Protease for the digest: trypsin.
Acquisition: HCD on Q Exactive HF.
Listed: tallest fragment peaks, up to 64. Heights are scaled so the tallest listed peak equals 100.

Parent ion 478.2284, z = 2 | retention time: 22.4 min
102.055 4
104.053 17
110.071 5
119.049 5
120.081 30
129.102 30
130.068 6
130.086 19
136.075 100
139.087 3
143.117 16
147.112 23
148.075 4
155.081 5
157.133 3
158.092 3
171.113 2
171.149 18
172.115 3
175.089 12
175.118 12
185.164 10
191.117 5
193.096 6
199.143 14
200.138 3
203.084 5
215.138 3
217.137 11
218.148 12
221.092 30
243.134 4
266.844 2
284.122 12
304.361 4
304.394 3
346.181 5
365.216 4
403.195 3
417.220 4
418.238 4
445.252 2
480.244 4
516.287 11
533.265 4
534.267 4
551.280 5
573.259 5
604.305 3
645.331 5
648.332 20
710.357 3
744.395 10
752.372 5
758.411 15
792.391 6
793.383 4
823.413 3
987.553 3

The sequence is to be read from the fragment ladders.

Precursor at m/z 478.2284 and 2+, hence neutral mass 954.442 Da.

y ladder, starting at 19.018 for water plus a proton, read from the C-terminus:
y1 147.112: +128.094 = K
y2 218.148: +71.036 = A
y3 365.216: +147.068 = F
y4 480.244: +115.028 = D
y5 551.280: +71.036 = A
y6 648.332: +97.052 = P
y8 792.391: +144.059 = a gap (could be G + S, in either order)
Step from the final y ion to the whole peptide (MH+): 163.06 = Y

That gives Y[gap 144.059]PADFAK; these steps do not settle the rest.

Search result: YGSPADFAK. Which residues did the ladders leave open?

Gap 144.059 -> GS (144.053)
Calculated mass 954.445 Da; observed 954.442 Da.

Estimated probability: 99%
What each peak is:
  120.081 immonium F
  129.102 y1-H2O
  130.086 y1-NH3
  136.075 immonium Y
  147.112 y1
  193.096 a2
  200.138 y2-H2O
  203.084 b2-H2O
  218.148 y2
  221.092 b2
  284.122 int. PAD
  365.216 y3
  480.244 y4
  533.265 y5-H2O
  551.280 y5
  648.332 y6
  792.391 y8